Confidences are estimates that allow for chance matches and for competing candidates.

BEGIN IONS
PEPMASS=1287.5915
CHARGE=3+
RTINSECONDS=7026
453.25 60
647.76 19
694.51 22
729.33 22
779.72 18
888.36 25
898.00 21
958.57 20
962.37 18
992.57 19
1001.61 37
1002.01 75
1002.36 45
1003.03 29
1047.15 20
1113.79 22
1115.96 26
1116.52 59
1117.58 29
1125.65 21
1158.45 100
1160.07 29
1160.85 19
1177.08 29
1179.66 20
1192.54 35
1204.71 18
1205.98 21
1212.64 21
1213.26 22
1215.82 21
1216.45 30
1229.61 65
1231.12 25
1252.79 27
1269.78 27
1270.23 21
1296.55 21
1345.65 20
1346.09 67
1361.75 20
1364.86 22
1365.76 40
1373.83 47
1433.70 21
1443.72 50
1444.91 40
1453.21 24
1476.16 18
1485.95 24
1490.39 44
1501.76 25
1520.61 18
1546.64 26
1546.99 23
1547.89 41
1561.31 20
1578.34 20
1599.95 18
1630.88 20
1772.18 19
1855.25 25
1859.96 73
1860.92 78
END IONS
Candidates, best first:
1. VRPVYNFFEC[Trioxidation]ENPSEPFGASVTIDGVTYGSGTASSK | very low
Peak identities:
694.51,y8
729.33,b6
958.57,y10
992.57,y21-H2O^2
1001.61,y21^2
1116.52,b19^2
1158.45,y24^2
1160.07,b20^2
1212.64,y13-NH3
1229.61,y13
1443.72,y15
1444.91,y15+i
1546.64,b12
1859.96,b15
1860.92,b15+i

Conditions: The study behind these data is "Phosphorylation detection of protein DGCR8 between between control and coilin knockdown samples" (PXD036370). Origin (species): Homo sapiens. The proteins had been digested by trypsin. The fragmentation method was CID, and the measurements were made on Orbitrap Fusion. Fragment tolerance: 0.5 m/z.